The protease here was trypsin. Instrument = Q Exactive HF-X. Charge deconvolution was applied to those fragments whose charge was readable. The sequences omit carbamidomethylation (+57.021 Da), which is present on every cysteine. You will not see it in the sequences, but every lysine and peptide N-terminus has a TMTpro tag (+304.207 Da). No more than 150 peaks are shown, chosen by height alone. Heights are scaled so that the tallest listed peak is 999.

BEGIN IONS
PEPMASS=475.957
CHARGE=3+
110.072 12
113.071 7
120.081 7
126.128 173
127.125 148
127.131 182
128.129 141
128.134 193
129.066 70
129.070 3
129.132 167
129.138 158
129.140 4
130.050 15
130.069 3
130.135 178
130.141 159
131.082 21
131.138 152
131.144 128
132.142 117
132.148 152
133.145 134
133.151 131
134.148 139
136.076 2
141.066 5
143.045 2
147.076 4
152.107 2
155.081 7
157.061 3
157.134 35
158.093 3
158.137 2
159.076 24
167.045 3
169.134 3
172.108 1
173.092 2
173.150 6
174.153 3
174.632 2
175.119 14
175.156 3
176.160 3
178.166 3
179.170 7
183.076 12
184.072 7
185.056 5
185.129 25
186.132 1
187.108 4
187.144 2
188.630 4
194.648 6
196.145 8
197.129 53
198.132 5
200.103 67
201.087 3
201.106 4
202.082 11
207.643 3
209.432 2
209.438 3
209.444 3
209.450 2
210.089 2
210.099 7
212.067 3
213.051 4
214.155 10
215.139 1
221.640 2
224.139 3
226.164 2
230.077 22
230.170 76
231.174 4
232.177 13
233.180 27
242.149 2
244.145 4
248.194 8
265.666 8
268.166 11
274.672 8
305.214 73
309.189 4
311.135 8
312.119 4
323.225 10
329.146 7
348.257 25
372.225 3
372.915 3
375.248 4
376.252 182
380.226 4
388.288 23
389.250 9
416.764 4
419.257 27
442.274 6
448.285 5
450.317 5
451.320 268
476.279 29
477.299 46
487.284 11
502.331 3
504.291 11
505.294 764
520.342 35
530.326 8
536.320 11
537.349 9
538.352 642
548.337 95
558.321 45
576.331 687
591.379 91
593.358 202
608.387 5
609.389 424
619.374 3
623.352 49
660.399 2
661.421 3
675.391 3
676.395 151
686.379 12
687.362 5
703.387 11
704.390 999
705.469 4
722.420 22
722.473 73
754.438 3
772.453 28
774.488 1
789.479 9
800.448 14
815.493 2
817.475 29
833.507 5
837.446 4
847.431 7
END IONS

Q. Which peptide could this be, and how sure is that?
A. AEAQIASK, 99%

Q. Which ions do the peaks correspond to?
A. reporter ion at 126.128, reporter ion at 127.125, reporter ion at 127.131, reporter ion at 128.129, reporter ion at 128.134, reporter ion at 129.132, reporter ion at 129.138, reporter ion at 129.140, reporter ion at 130.135, reporter ion at 130.141, internal AS-CO at 131.082, reporter ion at 131.138, reporter ion at 131.144, reporter ion at 132.142, reporter ion at 132.148, reporter ion at 133.145, reporter ion at 133.151, reporter ion at 134.148, internal AS-H2O at 141.066, internal IA-CO at 157.134, internal IA-CO M+1 at 158.137, internal AS at 159.076, internal AQ-CO at 172.108, internal EA-CO at 173.092, internal EA-H2O at 183.076, internal IA at 185.129, internal IA M+1 at 186.132, internal AQ at 200.103, internal EA at 201.087, internal AQ M+1 at 201.106, internal QI-CO at 214.155, y1^2+ at 226.164, internal QI at 242.149, whole tag at 305.214, internal EAQ-H2O at 311.135, internal EAQ at 329.146, a1 at 348.257, b1 at 376.252, y5-H2O^2+ at 416.764, y1 at 451.320, b2-H2O at 487.284, b2 at 505.294, y2-H2O at 520.342, y2 at 538.352, a3 at 548.337, b3-H2O at 558.321, b3 at 576.331, y3-H2O at 591.379, y3 at 609.389, a4 at 676.395, b4-H2O at 686.379, b4-NH3 at 687.362, b4 at 704.390, y4 at 722.473, a5 at 789.479, b5-NH3 at 800.448, b5 at 817.475, y5-NH3 at 833.507

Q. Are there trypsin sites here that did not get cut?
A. Missed sites: 0.

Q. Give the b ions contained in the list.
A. b1, b2, b3, b4 and b5.